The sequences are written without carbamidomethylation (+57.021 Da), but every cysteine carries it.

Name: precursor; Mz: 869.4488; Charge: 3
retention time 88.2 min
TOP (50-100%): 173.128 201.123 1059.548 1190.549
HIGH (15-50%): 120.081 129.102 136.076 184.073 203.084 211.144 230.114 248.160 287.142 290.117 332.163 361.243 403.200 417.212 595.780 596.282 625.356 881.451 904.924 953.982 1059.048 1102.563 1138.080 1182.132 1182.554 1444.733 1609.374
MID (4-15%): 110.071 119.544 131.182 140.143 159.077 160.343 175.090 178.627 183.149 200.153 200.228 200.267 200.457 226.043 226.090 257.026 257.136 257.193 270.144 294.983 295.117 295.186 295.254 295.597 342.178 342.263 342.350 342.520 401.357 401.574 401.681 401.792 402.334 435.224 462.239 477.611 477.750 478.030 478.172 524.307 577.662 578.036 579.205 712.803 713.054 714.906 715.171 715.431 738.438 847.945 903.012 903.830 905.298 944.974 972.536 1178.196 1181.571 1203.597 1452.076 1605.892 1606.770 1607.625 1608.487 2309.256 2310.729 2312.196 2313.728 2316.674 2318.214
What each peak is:
y2 +TK 248.160
y3 +L 361.243
y4 +Y 524.307
y5 +T 625.356
y6 +L 738.438
y8 +SF 972.536
y12 1444.733
y14++ +HL 847.945
y16++ +PD 953.982
y18++ +PL 1059.048
y19++ +S 1102.563
y20++ +A 1138.080
y21++ +M 1203.597
b2 +SL 201.123
b3 +M 332.163
b4 +A 403.200
y1-H2O 129.102
y16-H2O++ 944.974
a2 173.128
int. MAS 290.117
Imm-H 110.071
Imm-F 120.081
Imm-Y 136.076
y18++ isotope 1059.548
Proposed peptide: SLMASPLPDHLTDQQSFLTYLTK
Reliability: 90%
Precursor error: +5.7 ppm
Matched intensity: 41%
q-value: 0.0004
Species: Phaffia rhodozyma
Measured neutral mass: 2605.325 Da
Order not fixed by the main ion series: S1-L2, P6-L7, P8-D9, H10-L11, T12-Q15, S16-F17, T22-K23

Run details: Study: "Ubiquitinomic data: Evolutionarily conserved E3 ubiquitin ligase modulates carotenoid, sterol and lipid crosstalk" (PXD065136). Organism: Phaffia rhodozyma. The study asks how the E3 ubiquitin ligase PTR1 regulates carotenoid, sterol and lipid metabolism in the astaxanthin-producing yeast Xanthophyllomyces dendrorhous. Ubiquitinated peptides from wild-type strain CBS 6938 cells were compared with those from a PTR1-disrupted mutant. The sample: strain: CBS 6938; material: cells; time: 12 h culture; extract: K-ε-GG ubiquitin remnant peptide enrichment. Enzymatic digestion was performed using trypsin. Fragmentation by HCD; spectra measured on Q Exactive HF-X.